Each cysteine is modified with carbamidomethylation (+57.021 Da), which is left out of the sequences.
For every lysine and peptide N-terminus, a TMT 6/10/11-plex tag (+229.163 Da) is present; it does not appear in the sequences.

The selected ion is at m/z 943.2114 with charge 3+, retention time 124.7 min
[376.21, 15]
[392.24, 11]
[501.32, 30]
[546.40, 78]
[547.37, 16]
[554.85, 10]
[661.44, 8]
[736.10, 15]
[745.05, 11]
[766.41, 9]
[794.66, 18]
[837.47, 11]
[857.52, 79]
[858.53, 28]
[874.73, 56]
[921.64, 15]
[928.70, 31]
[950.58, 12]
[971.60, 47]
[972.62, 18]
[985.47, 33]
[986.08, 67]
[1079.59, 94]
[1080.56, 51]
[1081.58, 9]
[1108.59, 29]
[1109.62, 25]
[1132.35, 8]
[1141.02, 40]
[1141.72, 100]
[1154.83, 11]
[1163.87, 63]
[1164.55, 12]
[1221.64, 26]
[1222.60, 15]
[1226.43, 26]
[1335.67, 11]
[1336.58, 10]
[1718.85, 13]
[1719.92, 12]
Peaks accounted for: y1 = 376.21, b3 = 501.32, y3 = 546.40, y3 13C = 547.37, y8^2 = 554.85, y4 = 661.44, b13-18^2 = 745.05, b6 = 766.41, b14-18^2 = 794.66, b7 = 837.47, y6 = 857.52, y6 13C = 858.53, y14^2 = 874.73, b16^2 = 928.70, b8 = 950.58, y7 = 971.60, y7 13C = 972.62, b17^2 = 985.47, b9 = 1079.59, b9 13C = 1080.56, y8 = 1108.59, y8 13C = 1109.62, b20-18^2 = 1132.35, b20^2 = 1141.02, y20-18^2 = 1154.83, y20^2 = 1163.87, y9 = 1221.64, y9 13C = 1222.60, b22^2 = 1226.43, b15 = 1718.85, b15 13C = 1719.92
Peptide matches:
1. GTLPPAALEPQTTVIHNPVDGIK with an M+1 precursor	fairly high, 90%
Chemical formula: C122[13C]8H214N30[15N]2O37 | Share of listed intensity explained: 79% | Bond coverage: 12 of 22 | Organism: Homo sapiens | Measured neutral mass: 2826.612 Da (M+1 peak)

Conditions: Species of origin: Homo sapiens. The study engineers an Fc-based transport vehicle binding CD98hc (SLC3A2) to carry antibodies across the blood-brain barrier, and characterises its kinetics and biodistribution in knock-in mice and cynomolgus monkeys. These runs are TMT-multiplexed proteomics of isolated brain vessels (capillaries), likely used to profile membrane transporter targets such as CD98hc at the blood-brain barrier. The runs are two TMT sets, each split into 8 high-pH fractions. The enzyme used for digestion was trypsin. Instrument: Orbitrap Fusion; fragmentation: CID. Expect fragment mass errors of up to 0.5 m/z.